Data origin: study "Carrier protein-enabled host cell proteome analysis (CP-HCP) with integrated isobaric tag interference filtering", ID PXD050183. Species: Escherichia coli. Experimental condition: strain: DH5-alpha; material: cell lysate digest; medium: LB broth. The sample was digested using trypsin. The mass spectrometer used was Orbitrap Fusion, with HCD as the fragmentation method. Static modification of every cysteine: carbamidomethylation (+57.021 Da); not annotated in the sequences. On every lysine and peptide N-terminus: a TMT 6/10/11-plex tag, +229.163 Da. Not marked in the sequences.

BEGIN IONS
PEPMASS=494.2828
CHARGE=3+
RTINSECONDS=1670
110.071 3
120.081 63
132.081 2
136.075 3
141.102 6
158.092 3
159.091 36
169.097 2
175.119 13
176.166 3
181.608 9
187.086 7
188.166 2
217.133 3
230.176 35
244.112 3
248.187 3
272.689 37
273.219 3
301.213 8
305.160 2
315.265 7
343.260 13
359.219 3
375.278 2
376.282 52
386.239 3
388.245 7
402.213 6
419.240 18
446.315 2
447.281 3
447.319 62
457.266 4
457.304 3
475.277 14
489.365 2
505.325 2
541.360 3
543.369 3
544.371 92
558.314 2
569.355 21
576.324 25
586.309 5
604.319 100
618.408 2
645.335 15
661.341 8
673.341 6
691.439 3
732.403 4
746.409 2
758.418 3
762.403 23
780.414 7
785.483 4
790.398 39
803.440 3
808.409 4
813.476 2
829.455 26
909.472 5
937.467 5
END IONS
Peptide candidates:
1) ASSEWFPAK | almost certain
Modifications: only the fixed ones; Formula: C64[13C]8H107N13[15N]2O18; Monoisotopic mass: 1479.8128 Da; Mass error: +9.3 ppm; Measured neutral mass: 1479.827 Da; Residues whose order the peaks leave open: none
Labelled peaks:
imm F	120.081
imm W	159.091
y3++	272.689
a1+	273.219
b1+	301.213
y1+	376.282
b2+	388.245
a3+	447.281
y2+	447.319
b3-H2O+	457.266
b3+	475.277
y3+	544.371
a4+	576.324
b4-H2O+	586.309
b4+	604.319
y4+	691.439
a5+	762.403
b5+	790.398
a6+	909.472
b6+	937.467